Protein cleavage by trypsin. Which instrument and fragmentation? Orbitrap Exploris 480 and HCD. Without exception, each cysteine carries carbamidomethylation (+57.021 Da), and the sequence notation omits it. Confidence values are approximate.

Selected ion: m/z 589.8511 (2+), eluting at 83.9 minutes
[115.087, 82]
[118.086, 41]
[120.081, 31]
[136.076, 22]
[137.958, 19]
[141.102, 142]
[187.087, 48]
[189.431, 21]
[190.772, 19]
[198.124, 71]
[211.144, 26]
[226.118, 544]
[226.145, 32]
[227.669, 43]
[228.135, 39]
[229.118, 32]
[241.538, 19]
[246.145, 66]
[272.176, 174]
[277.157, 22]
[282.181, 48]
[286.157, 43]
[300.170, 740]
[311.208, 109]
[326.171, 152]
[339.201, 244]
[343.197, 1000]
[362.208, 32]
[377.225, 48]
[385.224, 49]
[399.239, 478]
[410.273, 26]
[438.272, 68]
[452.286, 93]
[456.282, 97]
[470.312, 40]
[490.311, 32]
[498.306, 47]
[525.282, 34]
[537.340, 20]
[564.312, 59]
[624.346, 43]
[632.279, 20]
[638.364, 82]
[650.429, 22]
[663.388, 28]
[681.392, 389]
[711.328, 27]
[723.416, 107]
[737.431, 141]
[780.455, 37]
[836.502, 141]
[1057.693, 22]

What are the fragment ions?
118.086 [y1 +V], 246.145 [y2 +Q], 343.197 [y3 +P], 456.282 [y4 +L], 681.392 [y7 +PGA], 780.455 [y8 +V], 300.170 [b2 +LW], 399.239 [b3 +V], 498.306 [b4 +V], 723.416 [b7 +PGA], 836.502 [b8 +L], 228.135 [y2-H2O], 229.118 [y2-NH3], 326.171 [y3-NH3], 438.272 [y4-H2O], 272.176 [a2], 470.312 [a4], 198.124 [int. PQ-CO], 211.144 [int. LP], 226.118 [int. PQ], 282.181 [int. ALP], 286.157 [int. WV], 339.201 [int. LPQ], 385.224 [int. WVV], 564.312 [int. PGALPQ]

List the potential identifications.
* LWVVPGALPQV | firm, 99%